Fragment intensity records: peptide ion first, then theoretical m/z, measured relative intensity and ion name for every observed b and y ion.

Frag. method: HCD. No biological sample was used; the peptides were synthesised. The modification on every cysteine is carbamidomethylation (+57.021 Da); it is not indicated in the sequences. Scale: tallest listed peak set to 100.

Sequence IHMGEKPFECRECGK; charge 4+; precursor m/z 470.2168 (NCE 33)
147.113|7 y1
204.134|6 y2
251.150|43 b2
364.165|7 y3
382.191|11 b3
394.839|31 y9^3+
397.205|1 b7^2+
405.173|18 y6^2+
437.538|3 y10^3+
439.212|3 b4
469.695|12 y7^2+
493.208|3 y4
499.559|10 y12^3+
543.229|67 y8^2+
543.239|67 y13^3+
568.255|7 b5
577.918|1 b14^3+
588.925|29 y14^3+
591.755|100 y9^2+
649.309|3 y5
655.803|14 y10^2+
696.350|2 b6
720.324|2 y11^2+
748.835|22 y12^2+
809.339|8 y6
814.355|9 y13^2+
938.382|12 y7
1085.450|9 y8
1182.503|13 y9

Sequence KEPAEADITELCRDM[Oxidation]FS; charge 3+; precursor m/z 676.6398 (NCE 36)
106.050|27 y1
253.118|34 y2
258.145|17 b2
371.174|8 b7^2+
426.235|9 b4
478.240|9 b9^2+
555.277|26 b5
626.314|12 b6
671.282|13 y5
741.341|100 b7
814.883|16 b14^2+
831.312|42 y6
854.425|33 b8
888.401|14 b15^2+
944.396|29 y7
955.473|12 b9
1073.439|18 y8
1084.516|13 b10
1174.487|11 y9

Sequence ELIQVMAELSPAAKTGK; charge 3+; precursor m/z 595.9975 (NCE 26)
147.113|5 y1
204.134|3 y2
243.134|39 b2
305.182|4 y3
336.706|30 y7^2+
356.218|6 b3
380.222|14 y8^2+
433.277|2 y4
436.764|4 y9^2+
484.277|4 b4
501.285|11 y10^2+
504.314|2 y5
536.803|30 y11^2+
583.345|4 b5
602.324|95 y12^2+
651.858|90 y13^2+
672.404|42 y7
714.385|3 b6
715.887|100 y14^2+
759.436|23 y8
772.429|60 y15^2+
785.423|4 b7
828.971|3 y16^2+
872.520|9 y9
914.465|6 b8
1001.563|4 y10
1072.600|7 y11
1203.640|4 y12

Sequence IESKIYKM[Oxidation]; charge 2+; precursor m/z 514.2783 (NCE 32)
166.053|92 y1
243.134|64 b2
294.148|44 y2
330.166|11 b3
393.215|50 y6^2+
457.212|50 y3
570.296|34 y4
571.345|21 b5
698.391|14 y5
734.408|13 b6
785.423|100 y6
862.503|9 b7
914.465|52 y7

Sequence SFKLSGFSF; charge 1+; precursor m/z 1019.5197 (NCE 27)
363.203|27 b3
476.287|96 b4
563.319|54 b5
620.340|66 b6
657.324|39 y6
767.409|100 b7
785.419|50 y7
854.441|75 b8

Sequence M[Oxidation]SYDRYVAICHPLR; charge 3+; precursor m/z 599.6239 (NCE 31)
175.119|26 y1
235.075|9 b2
261.661|21 y4^2+
288.203|4 y2
335.137|4 b5^2+
341.676|22 y5^2+
385.256|100 y3
398.218|14 y6^2+
416.668|14 b6^2+
433.737|12 y7^2+
466.203|11 b7^2+
483.271|2 y8^2+
501.721|15 b8^2+
513.165|2 b4
522.315|67 y4
558.263|2 b9^2+
564.803|2 y9^2+
638.278|2 b10^2+
642.853|11 y10^2+
669.266|4 b5
682.345|87 y5
700.367|20 y11^2+
706.808|4 b11^2+
781.898|39 y12^2+
795.429|27 y6
825.414|39 y13^2+
832.329|14 b6
866.466|37 y7
931.398|11 b7
965.535|2 y8
1002.435|36 b8
1115.519|18 b9
1275.550|9 b10

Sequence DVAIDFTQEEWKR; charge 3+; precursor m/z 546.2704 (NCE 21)
215.103|18 b2
286.140|9 b3
399.224|2 b4
488.746|1 y7^2+
562.280|4 y8^2+
619.794|26 y9^2+
676.336|25 y10^2+
711.854|100 y11^2+
747.378|1 y5

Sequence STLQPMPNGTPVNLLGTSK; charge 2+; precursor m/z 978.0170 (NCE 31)
147.113|38 y1
189.087|33 b2
234.145|29 y2
302.171|21 b3
392.214|35 y4
430.230|24 b4
505.298|19 y5
527.282|13 b5
649.359|51 y13^2+
658.323|10 b6
732.425|22 y7
763.406|15 y15^2+
928.546|100 y9
1086.615|15 y11
1200.658|15 y12
1297.711|99 y13
1525.804|70 y15